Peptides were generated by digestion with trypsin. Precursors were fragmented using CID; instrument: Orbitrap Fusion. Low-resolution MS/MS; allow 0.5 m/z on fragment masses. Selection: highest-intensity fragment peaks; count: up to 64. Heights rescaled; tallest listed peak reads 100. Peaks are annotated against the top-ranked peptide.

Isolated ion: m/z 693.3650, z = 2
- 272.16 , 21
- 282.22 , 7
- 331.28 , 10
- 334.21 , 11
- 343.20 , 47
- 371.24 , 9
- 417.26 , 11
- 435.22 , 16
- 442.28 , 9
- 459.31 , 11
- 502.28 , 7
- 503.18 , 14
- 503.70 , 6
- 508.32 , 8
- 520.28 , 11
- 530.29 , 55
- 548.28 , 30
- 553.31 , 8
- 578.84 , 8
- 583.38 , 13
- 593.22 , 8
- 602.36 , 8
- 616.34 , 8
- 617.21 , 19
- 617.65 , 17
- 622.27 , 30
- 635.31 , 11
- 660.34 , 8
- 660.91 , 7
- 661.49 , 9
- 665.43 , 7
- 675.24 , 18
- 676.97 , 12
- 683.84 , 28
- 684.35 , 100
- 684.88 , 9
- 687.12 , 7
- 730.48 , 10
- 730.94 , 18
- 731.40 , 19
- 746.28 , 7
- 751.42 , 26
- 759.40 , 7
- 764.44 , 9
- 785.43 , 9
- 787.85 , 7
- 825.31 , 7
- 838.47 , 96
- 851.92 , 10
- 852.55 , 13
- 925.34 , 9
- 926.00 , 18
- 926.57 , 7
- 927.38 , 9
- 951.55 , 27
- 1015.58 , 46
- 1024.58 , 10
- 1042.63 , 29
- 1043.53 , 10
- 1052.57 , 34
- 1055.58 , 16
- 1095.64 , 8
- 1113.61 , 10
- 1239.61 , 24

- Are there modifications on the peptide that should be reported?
  No modifications to list.

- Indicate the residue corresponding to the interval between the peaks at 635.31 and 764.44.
  Gap: 129.13 | Match: glutamate (E) | Residue mass: 129.04

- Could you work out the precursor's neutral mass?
  Computed: 1384.715 Da. Method: (m/z − 1.00728) × 2.

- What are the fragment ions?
  y3 331.28
y4 459.31
y5 622.27
y6 751.42
y7 838.47
y8 951.55
y9 1052.57
y10^2 583.38
b3 334.21
b4 435.22
b5 548.28
b6 635.31
b7 764.44
b8 927.38
b9 1055.58
b11 1239.61
y4-NH3 442.28
b4-H2O 417.26
b5-H2O 530.29
b7-H2O 746.28
a5 520.28
precursor-H2O^2 684.35

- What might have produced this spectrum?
  GYLTLSEYQALK (99%)

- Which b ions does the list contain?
  b3, b4, b5, b6, b7, b8, b9 and b11.